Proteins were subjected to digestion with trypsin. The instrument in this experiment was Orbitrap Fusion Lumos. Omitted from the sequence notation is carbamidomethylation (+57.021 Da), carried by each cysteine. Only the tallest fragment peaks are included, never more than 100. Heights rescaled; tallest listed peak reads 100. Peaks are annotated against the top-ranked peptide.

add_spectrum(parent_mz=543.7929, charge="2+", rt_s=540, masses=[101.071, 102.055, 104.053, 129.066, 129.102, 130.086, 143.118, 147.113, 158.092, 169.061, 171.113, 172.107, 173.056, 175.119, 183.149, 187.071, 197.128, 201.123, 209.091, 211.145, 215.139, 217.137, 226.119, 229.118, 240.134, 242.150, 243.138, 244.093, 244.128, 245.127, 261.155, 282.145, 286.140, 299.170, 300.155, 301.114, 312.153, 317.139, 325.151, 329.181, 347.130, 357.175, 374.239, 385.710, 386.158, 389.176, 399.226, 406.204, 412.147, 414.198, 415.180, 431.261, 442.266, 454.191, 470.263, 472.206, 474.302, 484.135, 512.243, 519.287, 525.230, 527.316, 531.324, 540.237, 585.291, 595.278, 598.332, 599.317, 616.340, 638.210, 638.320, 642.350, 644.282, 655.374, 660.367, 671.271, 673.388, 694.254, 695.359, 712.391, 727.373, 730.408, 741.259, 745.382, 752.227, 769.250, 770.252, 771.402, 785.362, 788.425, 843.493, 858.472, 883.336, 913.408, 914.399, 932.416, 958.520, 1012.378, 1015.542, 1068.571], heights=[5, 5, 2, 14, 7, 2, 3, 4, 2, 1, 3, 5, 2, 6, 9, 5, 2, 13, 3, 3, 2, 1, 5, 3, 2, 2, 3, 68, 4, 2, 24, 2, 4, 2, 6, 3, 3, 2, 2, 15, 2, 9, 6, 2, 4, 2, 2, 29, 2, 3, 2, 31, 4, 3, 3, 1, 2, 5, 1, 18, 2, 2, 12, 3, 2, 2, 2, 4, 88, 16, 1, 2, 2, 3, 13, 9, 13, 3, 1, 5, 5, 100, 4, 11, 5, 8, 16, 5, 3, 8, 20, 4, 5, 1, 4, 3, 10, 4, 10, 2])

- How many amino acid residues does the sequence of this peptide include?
  Residues: 11.

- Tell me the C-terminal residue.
  Lysine (K).

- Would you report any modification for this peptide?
  No, none.

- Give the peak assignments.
  101.071 is a2; 102.055 is E immonium; 129.066 is b2; 129.102 is y1-18; 130.086 is y1-17; 143.118 is LG-28 internal; 147.113 is y1; 169.061 is GE-18 internal; 171.113 is LG internal; 173.056 is GD internal; 187.071 is GE internal; 201.123 is DL-28 internal; 229.118 is DL internal; 244.093 is b3; 244.128 is y2-17; 261.155 is y2; 282.145 is LGE-18 internal; 286.140 is GDL internal; 300.155 is LGE internal; 329.181 is a4; 357.175 is b4; 374.239 is y3; 414.198 is b5; 415.180 is DLGE internal; 431.261 is y4; 525.230 is b6-18; 527.316 is y5-17; 655.374 is y6-18; 673.388 is y6; 712.391 is y7-18; 730.408 is y7; 843.493 is y8; 958.520 is y9; 1015.542 is y10

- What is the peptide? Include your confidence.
  AGDLGEIGLNK
Confidence in the match: 0.99

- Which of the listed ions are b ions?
  b2, b3, b4 and b5.